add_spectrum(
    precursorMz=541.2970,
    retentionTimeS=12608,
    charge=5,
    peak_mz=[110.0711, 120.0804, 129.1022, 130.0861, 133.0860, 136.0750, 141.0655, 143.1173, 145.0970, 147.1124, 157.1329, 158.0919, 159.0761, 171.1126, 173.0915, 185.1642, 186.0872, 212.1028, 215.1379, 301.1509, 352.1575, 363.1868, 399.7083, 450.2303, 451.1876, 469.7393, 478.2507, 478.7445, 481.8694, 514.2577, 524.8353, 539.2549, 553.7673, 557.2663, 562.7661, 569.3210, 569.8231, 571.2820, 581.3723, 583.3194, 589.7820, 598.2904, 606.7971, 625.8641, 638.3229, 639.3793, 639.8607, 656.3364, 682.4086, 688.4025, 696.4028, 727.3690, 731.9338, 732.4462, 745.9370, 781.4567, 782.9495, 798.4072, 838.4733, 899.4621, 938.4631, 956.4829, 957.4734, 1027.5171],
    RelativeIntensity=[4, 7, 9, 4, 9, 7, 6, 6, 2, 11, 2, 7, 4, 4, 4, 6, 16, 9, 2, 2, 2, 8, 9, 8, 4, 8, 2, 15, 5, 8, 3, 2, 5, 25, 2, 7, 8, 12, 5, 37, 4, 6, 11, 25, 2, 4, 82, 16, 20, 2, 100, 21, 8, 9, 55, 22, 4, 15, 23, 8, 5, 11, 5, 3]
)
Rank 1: DDIERGRLPLLLVANAGTAAVGHTDK, probability 99%
PTMs: none; Theoretical neutral mass: 2701.4511 Da; Precursor mass error: -0.9 ppm; Share of listed intensity explained: 78%
Peak assignments: y1+ = 147.11, y3+ = 363.19, y5+ = 557.27, y6+ = 656.34, y7+ = 727.37, y8+ = 798.41, y8++ = 399.71, y9+ = 899.46, y9++ = 450.23, y10+ = 956.48, y10++ = 478.74, y11+ = 1027.52, y11++ = 514.26, y12++ = 571.28, y13++ = 606.80, b8++ = 478.25, b10++ = 583.32, b11++ = 639.86, b12++ = 696.40, b13++ = 745.94, b14++ = 781.46, b15++ = 838.47, y1-H2O+ = 129.10, y1-NH3+ = 130.09, y3-H2O++ = 173.09, y5-H2O+ = 539.25, y6-H2O+ = 638.32, y12-NH3++ = 562.77, y13-NH3++ = 598.29, b8-NH3+ = 938.46, b8-NH3++ = 469.74, internal-GT-H2O = 141.07, internal-VA-CO = 143.12, internal-AN-CO = 158.09, internal-GT = 159.08, internal-VA = 171.11, internal-AN = 186.09, internal-AGTA = 301.15, immonium H = 110.07

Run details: This one is from Homo sapiens. Sample details: material: colorectal tissue, microdissected cells (FFPE); clinical group: normal mucosa. For digestion, trypsin was used. The experiment used HCD for fragmentation.